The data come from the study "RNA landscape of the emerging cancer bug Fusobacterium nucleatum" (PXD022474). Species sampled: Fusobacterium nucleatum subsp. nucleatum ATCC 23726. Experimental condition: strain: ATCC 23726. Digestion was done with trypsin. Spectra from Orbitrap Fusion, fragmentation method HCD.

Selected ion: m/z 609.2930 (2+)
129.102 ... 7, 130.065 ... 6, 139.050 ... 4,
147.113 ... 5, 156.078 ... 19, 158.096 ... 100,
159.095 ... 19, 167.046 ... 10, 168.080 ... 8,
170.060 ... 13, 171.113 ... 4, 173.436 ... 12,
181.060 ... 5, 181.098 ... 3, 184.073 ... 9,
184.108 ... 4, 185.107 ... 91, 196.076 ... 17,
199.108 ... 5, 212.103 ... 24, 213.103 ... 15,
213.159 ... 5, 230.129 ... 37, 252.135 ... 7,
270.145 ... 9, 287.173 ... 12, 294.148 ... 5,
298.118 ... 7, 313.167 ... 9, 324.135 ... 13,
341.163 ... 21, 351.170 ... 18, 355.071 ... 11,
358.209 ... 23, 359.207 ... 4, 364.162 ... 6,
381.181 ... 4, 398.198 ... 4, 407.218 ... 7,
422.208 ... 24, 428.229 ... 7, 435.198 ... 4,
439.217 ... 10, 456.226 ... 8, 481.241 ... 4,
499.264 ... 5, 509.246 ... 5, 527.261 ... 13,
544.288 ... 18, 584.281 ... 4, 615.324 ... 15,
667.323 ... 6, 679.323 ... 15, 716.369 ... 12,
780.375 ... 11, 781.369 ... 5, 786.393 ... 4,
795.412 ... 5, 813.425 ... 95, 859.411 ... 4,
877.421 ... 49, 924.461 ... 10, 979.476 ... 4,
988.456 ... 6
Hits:
1) [+26.0157]-WQPTAWAGM[+15.9949]K, 0.70
2) something unlisted, 0.30
Measured neutral mass: 1216.571 Da
Labelled peaks:
y1 147.113
y2 294.148
y3 351.170
y4 422.208
y6 679.323
y7 780.375
y8 877.421
y8(2+) 439.217
b1 213.103
b2 341.163
y1-H2O 129.102
y3-CH4SO 287.173
y4-CH4SO 358.209
y5-CH4SO 544.288
y6-CH4SO 615.324
y8-CH4SO 813.425
y8-H2O 859.411
y8-CH4SO(2+) 407.218
y9-NH3 988.456
b2-NH3 324.135
a1 185.107
a2 313.167
internal-PTA-H2O 252.135
internal-PTA 270.145
internal-PTAW 456.226
internal-PTAWA 527.261
internal-PTAWAG 584.281